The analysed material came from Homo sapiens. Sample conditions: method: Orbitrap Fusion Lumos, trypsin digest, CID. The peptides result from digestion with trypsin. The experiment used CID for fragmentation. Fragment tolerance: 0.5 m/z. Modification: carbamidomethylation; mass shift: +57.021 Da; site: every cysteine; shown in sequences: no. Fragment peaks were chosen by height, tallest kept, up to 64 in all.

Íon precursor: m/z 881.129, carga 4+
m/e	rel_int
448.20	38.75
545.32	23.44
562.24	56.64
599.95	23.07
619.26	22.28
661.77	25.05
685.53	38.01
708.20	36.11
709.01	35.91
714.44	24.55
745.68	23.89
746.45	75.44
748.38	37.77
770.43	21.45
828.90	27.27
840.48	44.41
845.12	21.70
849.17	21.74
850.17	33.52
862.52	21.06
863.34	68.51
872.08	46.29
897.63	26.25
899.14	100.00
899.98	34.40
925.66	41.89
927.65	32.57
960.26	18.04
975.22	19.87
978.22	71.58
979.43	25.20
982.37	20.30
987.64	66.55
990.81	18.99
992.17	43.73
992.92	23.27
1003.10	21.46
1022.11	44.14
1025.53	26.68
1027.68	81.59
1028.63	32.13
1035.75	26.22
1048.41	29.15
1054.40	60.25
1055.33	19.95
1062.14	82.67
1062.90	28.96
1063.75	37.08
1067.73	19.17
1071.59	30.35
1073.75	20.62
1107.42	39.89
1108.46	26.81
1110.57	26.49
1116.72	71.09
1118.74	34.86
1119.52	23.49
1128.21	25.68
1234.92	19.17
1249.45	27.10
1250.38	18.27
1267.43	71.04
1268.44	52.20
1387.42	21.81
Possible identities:
#1 THTN(deam)ISESHPN(deam)ATFSAVGEASICEDDDWSGER (30%)
#2 THTNISESHPN(deam)ATFSAVGEASICEDDDWSGER with an M+1 precursor (25%)
#3 THTN(deam)ISESHPNATFSAVGEASICEDDDWSGER with an M+1 precursor (25%)
Precursor neutral mass: 3520.487 Da
Interpreted peaks for the first candidate:
| m/z | ion |
|---|---|
| 899.14 | b17++ |
| 1027.68 | b20++ |
| 863.34 | y15++ |
| 992.17 | b19++ or y18++ |
| 448.20 | y4 |
| 685.53 | b20+++ |
| 927.65 | b18++ |
| 1025.53 | b28+++ |
| 661.77 | b19+++ |
| 714.44 | b21+++ |
| 599.95 | b17+++ |
| 1387.42 | b26++ |
| 849.17 | b16++ |
| 770.43 | b14++ or y13++ |
| 1073.75 | b30+++ |